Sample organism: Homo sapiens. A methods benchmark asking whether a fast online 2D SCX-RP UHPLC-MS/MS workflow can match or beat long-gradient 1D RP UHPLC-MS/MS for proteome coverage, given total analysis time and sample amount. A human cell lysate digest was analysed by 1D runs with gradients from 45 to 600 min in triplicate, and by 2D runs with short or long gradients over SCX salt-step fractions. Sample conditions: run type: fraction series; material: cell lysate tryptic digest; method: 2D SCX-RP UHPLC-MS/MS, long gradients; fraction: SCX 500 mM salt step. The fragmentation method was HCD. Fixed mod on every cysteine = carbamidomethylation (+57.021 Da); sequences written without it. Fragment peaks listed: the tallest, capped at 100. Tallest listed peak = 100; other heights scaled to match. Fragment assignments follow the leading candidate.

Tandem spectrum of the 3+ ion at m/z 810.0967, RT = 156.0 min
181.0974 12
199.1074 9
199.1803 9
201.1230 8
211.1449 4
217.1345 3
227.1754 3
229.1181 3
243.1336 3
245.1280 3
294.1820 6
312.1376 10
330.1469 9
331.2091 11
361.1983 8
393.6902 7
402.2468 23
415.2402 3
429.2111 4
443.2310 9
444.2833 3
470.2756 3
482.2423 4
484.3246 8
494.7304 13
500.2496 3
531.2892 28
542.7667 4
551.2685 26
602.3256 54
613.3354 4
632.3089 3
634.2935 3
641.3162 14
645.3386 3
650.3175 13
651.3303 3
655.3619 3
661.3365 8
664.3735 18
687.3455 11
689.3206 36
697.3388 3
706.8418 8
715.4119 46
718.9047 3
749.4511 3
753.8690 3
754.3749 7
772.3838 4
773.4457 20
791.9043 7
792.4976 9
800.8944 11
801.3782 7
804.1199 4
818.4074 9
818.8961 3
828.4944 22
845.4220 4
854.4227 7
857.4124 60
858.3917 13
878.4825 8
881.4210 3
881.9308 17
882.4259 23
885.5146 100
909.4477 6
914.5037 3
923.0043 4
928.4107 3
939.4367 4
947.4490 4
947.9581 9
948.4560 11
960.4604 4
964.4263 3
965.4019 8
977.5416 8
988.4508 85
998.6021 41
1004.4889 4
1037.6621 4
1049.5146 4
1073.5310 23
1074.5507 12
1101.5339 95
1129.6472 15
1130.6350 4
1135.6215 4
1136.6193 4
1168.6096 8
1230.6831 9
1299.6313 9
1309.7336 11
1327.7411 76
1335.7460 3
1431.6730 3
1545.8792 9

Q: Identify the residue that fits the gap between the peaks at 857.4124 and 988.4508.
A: The residue matching the gap of 131.0384 is methionine (M), residue mass 131.0405.

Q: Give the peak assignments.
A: y(3) +GVR = 331.2091; y(4) +A = 402.2468; y(5) +E = 531.2892; y(6) +A = 602.3256; y(7) +L = 715.4119; y(8) +L = 828.4944; y(9) +G = 885.5146; y(10) +I = 998.6021; y(11) +M = 1129.6472; y(12) +T = 1230.6831; y(13) +P = 1327.7411; y(13)^2+ = 664.3735; b(6) = 689.3206; b(7)^2+ +P = 393.6902; b(8) +A = 857.4124; b(8)^2+ = 429.2111; b(9) +M = 988.4508; b(9)^2+ = 494.7304; b(10) +L = 1101.5339; b(10)^2+ = 551.2685; b(12) +PT = 1299.6313; b(12)^2+ = 650.3175; b(14)^2+ +MI = 772.3838; b(15)^2+ +G = 800.8944; y(13)-H2O = 1309.7336; y(13)-H2O^2+ = 655.3619; b(12)-H2O^2+ = 641.3162; b(13)-H2O^2+ = 706.8418; a(9) = 960.4604; internal PT-H2O = 181.0974; internal PT = 199.1074; internal LL-CO = 199.1803; internal LP = 211.1449; internal LL = 227.1754; internal PTM-H2O = 312.1376; internal PTM = 330.1469; internal MIGL = 415.2402; internal MLPT = 443.2310; internal PTMIGL = 613.3354

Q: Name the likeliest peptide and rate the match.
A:
#1 RTQTSDPAMLPTMIGLLAEAGVR (99%)

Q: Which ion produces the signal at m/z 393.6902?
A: The ion at m/z 393.6902 is b(7)^2+, corresponding to the first 7 residues (RTQTSDP), charge 2+.

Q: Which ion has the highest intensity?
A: m/z 885.5146: y(9), the last 9 residues (GLLAEAGVR), charge 1+.

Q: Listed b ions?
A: b6, b7, b8, b9, b10, b12, b14 and b15.

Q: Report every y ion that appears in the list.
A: y3, y4, y5, y6, y7, y8, y9, y10, y11, y12 and y13.